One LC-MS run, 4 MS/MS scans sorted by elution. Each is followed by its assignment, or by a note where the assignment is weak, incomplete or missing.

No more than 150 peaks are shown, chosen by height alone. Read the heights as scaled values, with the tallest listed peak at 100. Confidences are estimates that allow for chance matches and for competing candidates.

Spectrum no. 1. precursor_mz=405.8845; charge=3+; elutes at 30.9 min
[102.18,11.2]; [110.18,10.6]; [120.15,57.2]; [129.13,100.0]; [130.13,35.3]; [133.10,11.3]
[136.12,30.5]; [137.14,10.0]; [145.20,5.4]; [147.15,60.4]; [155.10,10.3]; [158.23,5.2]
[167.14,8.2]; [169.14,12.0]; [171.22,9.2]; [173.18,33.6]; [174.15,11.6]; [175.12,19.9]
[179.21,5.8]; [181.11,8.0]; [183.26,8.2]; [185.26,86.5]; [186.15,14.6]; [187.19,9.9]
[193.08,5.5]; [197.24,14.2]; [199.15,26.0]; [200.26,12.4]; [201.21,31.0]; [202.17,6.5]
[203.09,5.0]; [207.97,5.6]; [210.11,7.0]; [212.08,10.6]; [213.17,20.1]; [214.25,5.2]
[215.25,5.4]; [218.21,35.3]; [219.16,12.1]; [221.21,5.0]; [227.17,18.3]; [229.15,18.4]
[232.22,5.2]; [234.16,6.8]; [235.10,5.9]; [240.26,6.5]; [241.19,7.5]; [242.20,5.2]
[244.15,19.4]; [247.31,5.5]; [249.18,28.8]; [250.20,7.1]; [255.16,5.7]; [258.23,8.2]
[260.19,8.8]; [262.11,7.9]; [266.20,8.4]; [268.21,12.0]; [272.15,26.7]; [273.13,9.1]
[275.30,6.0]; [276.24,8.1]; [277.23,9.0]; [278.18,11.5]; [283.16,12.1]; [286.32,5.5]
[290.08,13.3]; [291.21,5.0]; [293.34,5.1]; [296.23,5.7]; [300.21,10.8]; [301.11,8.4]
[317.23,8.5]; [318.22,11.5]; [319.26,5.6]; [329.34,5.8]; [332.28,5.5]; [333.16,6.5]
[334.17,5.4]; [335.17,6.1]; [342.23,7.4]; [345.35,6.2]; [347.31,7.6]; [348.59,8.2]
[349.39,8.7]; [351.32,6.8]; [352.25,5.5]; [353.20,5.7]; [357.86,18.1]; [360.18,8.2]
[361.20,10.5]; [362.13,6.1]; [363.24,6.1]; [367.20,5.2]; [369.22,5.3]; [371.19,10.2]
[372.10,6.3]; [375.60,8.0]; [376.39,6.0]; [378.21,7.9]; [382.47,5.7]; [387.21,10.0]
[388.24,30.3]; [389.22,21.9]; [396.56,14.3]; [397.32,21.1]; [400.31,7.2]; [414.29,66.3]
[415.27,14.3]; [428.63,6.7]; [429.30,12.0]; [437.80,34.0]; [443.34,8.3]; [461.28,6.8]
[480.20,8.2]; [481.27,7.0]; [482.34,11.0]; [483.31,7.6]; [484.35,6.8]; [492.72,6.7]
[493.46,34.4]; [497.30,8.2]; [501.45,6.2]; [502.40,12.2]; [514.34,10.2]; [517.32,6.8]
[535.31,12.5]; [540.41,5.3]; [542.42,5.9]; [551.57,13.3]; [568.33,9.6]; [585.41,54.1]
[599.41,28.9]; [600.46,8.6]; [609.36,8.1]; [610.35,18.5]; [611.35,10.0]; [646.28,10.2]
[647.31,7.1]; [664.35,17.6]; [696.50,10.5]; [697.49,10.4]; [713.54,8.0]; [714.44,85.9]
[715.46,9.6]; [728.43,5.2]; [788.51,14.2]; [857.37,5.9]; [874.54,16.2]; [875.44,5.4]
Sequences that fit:
1) LVEC[Carbamidomethyl]N[Deamidated]GKPVAK, secure, 98%
Mass error: -1.0 ppm | Intensity explained: 31% | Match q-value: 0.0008
Fragment assignments: 129.13 y1-H2O, 147.15 y1, 185.26 a2, 213.17 b2, 218.21 y2, 317.23 y3, 342.23 b3, 357.86 y7²⁺, 414.29 y4, 415.27 y4 13C, 437.80 y8²⁺, 502.40 y9²⁺ or b4, 535.31 b10²⁺, 542.42 y5, 599.41 y6, 600.46 y6 13C, 714.44 y7, 715.46 y7 13C, 874.54 y8, 875.44 y8 13C

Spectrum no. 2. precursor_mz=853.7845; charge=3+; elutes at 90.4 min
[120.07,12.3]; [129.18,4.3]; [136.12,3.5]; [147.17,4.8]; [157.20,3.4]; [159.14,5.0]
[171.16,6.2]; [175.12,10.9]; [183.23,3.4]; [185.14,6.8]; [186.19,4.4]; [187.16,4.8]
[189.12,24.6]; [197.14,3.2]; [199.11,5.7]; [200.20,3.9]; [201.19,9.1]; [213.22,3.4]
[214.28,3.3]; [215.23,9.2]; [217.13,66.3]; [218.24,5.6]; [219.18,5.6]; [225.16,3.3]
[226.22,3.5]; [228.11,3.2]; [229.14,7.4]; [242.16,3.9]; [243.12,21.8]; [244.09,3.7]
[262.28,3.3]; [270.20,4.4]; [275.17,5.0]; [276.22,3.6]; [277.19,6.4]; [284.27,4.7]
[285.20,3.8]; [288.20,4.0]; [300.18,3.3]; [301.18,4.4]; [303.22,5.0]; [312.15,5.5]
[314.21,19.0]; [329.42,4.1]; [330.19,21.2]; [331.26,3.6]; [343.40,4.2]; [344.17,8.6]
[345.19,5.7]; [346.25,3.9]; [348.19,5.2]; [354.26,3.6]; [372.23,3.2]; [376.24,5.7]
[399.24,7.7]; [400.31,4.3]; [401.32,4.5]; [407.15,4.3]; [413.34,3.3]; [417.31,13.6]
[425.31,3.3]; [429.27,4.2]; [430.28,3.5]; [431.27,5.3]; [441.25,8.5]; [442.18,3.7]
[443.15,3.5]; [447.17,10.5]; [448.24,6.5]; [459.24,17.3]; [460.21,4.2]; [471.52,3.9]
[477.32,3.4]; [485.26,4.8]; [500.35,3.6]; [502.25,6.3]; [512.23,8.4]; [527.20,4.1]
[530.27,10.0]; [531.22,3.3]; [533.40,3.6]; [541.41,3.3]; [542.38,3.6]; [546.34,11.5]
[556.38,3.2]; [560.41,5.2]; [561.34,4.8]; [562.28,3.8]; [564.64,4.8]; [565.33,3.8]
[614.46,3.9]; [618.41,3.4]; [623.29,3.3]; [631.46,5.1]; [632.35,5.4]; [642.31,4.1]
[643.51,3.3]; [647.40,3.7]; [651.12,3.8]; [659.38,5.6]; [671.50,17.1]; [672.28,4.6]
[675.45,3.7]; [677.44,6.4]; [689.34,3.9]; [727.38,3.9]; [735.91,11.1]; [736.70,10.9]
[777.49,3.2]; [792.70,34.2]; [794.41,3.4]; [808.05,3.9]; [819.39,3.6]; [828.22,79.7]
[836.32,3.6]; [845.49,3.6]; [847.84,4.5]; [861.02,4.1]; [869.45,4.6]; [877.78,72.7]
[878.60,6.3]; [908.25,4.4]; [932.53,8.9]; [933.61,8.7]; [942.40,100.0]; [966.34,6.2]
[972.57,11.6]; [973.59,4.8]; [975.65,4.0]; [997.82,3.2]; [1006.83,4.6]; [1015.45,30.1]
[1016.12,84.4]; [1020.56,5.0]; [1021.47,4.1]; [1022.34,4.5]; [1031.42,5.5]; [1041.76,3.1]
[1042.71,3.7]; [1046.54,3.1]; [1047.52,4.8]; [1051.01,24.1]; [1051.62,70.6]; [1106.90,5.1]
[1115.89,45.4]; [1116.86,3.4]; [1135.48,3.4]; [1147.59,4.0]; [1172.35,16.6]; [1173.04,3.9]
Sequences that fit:
1) SELEAFEVALENVRPTVEVK[Carbamidomethyl]SR, favoured, 70%
Fragment assignments: 120.07 imm(F), 175.12 y1, 189.12 a2, 199.11 b2-H2O, 217.13 b2, 330.19 b3, 441.25 b4-H2O, 447.17 y3, 459.24 b4, 460.21 b4 13C, 512.23 b5-H2O, 530.27 b5, 531.22 b5 13C, 546.34 y4, 671.50 y11²⁺, 675.45 y5, 735.91 y12²⁺, 792.70 y13²⁺, 828.22 y14²⁺, 877.78 y15²⁺, 942.40 y16²⁺, 972.57 y8, 973.59 y8 13C, 1015.45 y17²⁺, 1051.01 y18²⁺, 1115.89 y19²⁺, 1172.35 y20²⁺

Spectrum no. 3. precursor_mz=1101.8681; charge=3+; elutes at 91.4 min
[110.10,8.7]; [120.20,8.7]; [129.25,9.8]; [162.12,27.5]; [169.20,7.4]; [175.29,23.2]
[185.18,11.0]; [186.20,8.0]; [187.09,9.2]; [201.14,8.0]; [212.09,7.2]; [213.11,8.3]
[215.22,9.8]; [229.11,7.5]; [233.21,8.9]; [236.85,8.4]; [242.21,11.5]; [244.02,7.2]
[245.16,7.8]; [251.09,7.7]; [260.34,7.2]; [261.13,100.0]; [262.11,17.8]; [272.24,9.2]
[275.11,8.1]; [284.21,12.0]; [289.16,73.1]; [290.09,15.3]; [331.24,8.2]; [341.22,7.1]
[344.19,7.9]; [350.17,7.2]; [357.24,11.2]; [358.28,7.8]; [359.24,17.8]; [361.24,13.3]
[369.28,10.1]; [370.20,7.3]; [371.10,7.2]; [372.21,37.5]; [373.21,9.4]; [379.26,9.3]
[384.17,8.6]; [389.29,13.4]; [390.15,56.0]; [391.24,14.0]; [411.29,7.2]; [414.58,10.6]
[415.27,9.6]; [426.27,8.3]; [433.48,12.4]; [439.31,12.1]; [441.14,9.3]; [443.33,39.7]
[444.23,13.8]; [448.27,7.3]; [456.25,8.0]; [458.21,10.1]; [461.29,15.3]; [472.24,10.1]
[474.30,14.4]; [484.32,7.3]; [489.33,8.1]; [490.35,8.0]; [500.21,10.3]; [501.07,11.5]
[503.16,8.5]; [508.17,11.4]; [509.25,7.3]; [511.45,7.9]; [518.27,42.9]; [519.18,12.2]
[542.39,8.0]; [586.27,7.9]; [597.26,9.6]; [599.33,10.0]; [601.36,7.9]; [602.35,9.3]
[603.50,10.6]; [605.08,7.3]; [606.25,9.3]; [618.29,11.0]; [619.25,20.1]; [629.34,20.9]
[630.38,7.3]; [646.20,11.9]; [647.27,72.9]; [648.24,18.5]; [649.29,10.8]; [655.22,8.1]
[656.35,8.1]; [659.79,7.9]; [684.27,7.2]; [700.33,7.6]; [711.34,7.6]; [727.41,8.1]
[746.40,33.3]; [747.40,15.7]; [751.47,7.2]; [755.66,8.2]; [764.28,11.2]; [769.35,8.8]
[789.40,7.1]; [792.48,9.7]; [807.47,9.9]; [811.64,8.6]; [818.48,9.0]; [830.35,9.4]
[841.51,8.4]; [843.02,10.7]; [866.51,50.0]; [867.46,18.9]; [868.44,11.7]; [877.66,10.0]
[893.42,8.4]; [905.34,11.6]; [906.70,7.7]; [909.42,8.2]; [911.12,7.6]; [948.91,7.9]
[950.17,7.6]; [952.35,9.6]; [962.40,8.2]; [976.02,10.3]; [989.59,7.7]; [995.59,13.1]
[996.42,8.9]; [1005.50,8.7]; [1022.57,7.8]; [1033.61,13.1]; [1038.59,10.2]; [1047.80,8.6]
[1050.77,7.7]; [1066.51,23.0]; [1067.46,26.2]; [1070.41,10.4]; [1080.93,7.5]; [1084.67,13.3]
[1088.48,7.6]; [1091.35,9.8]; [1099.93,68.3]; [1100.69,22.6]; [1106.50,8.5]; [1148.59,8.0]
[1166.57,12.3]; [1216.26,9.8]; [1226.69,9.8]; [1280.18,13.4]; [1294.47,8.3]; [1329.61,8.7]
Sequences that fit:
1) [Delta:H(2)C(2)]-VYTAGEVFNVPGHSEFHLQVAEPASYLC[Carbamidomethyl]R, probable, 90%
Mass error: +0.2 ppm | Intensity explained: 39% | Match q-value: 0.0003
Fragment assignments: 110.10 imm(H), 120.20 imm(F), 261.13 a2, 289.16 b2, 372.21 b3-H2O, 373.21 b3-H2O 13C, 390.15 b3, 391.24 b3 13C, 443.33 b4-H2O, 444.23 b4-H2O 13C, 448.27 y3, 461.29 b4, 518.27 b5, 519.18 b5 13C, 629.34 b6-H2O, 630.38 b6-H2O 13C, 647.27 b6, 648.24 b6 13C, 746.40 b7, 747.40 b7 13C, 769.35 y6, 807.47 b15²⁺, 866.51 y7, 867.46 y7 13C, 893.42 b8, 995.59 y8, 996.42 y8 13C, 1022.57 y17²⁺, 1066.51 y9, 1088.48 b10-H2O, 1106.50 b10, 1148.59 y10-NH3

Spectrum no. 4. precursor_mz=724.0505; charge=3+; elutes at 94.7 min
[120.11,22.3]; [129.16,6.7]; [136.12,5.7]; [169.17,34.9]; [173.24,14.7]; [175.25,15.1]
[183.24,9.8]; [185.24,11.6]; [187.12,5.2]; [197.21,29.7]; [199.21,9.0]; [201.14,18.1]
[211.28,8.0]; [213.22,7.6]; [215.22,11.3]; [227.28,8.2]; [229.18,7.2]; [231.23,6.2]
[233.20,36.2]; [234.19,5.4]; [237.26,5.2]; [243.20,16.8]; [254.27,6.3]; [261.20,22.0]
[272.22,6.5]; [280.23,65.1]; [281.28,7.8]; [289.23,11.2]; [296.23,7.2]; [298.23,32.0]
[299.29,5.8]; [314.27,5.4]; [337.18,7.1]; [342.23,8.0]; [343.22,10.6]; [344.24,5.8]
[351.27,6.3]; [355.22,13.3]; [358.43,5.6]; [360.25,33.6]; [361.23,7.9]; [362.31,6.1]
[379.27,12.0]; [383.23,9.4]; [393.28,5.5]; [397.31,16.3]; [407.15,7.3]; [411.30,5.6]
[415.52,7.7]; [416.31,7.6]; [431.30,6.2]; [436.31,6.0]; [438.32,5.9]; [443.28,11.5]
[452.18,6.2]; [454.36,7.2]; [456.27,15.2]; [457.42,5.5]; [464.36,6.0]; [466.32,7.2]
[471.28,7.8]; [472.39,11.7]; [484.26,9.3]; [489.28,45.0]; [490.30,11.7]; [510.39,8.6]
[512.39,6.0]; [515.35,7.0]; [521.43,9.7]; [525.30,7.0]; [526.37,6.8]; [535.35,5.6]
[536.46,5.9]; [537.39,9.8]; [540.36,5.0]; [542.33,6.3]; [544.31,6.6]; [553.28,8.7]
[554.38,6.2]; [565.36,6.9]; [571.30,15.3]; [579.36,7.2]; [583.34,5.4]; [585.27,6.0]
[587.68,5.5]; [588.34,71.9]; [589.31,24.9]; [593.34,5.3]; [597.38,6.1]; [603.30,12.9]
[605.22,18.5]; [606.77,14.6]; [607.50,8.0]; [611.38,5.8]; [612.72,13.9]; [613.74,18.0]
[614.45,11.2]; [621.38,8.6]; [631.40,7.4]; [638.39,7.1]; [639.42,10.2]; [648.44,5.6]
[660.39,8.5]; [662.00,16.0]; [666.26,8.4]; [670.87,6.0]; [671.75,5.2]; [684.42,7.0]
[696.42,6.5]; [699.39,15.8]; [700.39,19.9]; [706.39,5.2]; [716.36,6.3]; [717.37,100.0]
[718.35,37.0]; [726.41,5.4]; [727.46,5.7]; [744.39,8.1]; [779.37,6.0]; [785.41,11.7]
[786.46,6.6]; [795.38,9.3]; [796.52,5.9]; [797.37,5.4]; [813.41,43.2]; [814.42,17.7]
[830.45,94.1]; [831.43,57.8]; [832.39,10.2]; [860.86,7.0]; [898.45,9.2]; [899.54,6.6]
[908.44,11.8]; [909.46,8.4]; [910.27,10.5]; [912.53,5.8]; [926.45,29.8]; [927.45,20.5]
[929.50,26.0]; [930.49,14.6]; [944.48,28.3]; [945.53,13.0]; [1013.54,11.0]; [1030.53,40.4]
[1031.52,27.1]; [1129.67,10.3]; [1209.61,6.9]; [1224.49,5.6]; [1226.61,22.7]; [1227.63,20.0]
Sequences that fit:
1) IFTEDGVS[Dehydrated]IPVTVIEVEANR, outside chance, 30%
2) IFTED[Dehydrated]GVSIPVTVIEVEANR, outside chance, 25%
3) IFT[Dehydrated]EDGVSIPVTVIEVEANR, outside chance, 20%
4) IFTE[Dehydrated]DGVSIPVTVIEVEANR, outside chance, 10%
Fragment assignments, taking the likeliest candidate: 120.11 imm(F), 175.25 y1, 233.20 a2, 243.20 b2-H2O, 261.20 b2, 289.23 y2, 342.23 y3-H2O, 343.22 y3-NH3, 360.25 y3, 361.23 y3 13C, 471.28 y4-H2O, 489.28 y4, 490.30 y4 13C, 521.43 b10²⁺, 565.36 y10²⁺, 571.30 y5-NH3 or b11²⁺, 588.34 y5, 589.31 y5 13C, 621.38 b12²⁺, 699.39 y6-H2O, 700.39 y6-NH3, 717.37 y6, 718.35 y6 13C, 727.46 b14²⁺, 744.39 b7-H2O, 813.41 b8-H2O or y7-NH3, 830.45 y7, 912.53 y8-NH3, 926.45 b9-H2O, 927.45 b9-H2O 13C, 929.50 y8, 930.49 y8 13C, 944.48 b9, 945.53 b9 13C, 1030.53 y9, 1031.52 y9 13C, 1129.67 y10, 1226.61 y11, 1227.63 y11 13C

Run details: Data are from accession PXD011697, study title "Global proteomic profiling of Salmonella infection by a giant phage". Sampled organism(s): Salmonella phage SPN3US. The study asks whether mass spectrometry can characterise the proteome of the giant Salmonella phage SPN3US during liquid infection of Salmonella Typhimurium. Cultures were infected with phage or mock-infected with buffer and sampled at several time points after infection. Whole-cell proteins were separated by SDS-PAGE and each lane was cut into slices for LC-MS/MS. Protease used: trypsin. Spectrometer: Orbitrap Fusion Lumos. Expect fragment mass errors of up to 0.5 m/z.